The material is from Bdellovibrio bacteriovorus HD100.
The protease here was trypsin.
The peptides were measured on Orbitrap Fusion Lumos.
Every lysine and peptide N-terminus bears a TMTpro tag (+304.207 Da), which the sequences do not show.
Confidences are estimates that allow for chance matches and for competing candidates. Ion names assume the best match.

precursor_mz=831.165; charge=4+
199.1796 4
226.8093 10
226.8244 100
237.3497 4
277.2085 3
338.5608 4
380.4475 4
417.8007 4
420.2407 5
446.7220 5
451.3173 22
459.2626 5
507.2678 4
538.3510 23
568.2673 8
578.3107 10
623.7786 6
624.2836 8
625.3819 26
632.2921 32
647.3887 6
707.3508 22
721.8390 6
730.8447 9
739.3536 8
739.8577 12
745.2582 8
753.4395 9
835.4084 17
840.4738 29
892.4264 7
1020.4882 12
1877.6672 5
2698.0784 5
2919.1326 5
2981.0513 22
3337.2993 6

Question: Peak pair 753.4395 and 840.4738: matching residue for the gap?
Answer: The gap equals 87.0343 and corresponds to serine (S), which has a residue mass of 87.0320.

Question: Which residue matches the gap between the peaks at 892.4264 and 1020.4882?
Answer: The peaks are 128.0618 apart, matching glutamine (Q) with residue mass 128.0586.

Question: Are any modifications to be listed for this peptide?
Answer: No, there is none to report.

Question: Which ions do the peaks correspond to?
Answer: 420.2407 -> b1+ | 451.3173 -> y1+ | 459.2626 -> int ITML | 507.2678 -> b2+ | 538.3510 -> y2+ | 578.3107 -> b3+ | 625.3819 -> y3+ | 707.3508 -> b4+ | 753.4395 -> y4+ | 835.4084 -> b5+ | 840.4738 -> y5+ | 892.4264 -> b6+ | 1020.4882 -> b7+

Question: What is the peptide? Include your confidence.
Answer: DSAEQGQNEITMLISSMNDISQSSK (very high)

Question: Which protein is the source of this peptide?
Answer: Putative methyl accepting chemotaxis protein (Bd1873, Q6MLY0), residues 316 to 340.

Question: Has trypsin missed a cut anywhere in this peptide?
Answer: There are none.

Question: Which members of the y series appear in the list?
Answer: y1, y2, y3, y4 and y5.

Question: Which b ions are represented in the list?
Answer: b1, b2, b3, b4, b5, b6 and b7.